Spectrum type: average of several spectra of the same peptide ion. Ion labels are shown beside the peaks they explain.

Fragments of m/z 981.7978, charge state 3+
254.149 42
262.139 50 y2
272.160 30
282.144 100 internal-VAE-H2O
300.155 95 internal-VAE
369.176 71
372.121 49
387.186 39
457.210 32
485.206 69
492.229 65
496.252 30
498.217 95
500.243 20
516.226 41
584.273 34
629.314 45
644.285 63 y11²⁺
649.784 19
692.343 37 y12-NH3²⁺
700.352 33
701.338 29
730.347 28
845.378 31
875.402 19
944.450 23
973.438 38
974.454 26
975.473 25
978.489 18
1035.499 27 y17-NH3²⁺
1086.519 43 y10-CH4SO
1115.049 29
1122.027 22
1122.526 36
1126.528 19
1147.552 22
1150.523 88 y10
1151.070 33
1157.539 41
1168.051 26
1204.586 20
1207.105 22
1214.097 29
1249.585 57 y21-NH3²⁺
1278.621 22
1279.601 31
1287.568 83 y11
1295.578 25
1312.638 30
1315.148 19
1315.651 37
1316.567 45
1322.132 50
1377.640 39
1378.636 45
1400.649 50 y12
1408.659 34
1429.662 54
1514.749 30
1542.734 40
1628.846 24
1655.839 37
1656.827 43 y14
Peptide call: Q[Gln->pyro-Glu]STESLNNDWEKKLHNAVAEM[Oxidation]EKDK - tentative, 60%; none of these - tentative, 40%

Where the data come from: The analysed material came from Mus musculus. Frag. method: HCD.